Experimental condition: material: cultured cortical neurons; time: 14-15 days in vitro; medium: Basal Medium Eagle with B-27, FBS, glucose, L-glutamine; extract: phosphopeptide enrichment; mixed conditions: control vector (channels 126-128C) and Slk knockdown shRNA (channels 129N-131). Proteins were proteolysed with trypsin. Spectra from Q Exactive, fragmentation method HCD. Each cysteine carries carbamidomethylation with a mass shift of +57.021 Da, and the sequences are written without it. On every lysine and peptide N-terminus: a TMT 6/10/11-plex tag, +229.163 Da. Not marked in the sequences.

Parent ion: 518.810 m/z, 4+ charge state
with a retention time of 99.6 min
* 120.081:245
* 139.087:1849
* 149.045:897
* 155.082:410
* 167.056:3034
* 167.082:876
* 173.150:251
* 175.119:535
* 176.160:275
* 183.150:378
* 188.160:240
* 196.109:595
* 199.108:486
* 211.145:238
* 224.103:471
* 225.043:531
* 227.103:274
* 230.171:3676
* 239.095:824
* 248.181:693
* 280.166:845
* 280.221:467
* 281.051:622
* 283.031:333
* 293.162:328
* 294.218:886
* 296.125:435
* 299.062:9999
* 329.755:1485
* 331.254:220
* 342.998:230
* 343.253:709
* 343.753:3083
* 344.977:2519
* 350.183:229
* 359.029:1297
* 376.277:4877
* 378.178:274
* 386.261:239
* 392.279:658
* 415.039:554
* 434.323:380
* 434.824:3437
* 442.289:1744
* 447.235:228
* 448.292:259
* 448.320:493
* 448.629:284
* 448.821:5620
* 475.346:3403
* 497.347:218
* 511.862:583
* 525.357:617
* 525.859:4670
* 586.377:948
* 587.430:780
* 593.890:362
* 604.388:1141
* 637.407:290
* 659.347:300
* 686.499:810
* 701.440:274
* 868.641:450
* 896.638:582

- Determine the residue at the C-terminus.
  K (lysine).

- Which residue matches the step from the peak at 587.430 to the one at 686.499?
  Measured gap 99.069 versus residue mass 99.068: a match to valine (V).

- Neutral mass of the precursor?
  Using (m/z − 1.00728) × 4, the mass is 2071.211 Da.

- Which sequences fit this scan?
  KVPLPGPGS[+79.9663]PEVK (confidence 99%)

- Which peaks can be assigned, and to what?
  * 448.82 = b4²⁺
* 376.28 = y1
* 525.86 = b6²⁺
* 230.17 = tag ion
* 475.35 = y2
* 343.75 = b2²⁺
* 604.39 = y3
* 586.38 = y3-H2O
* 294.22 = b1²⁺
* 686.50 = b2
* 587.43 = b1
* 392.28 = b3²⁺
* 896.64 = b4
* 868.64 = a4
* 593.89 = b8-H2O²⁺
* 637.41 = b9-H3PO4²⁺
* 701.44 = y4
* 497.35 = b5²⁺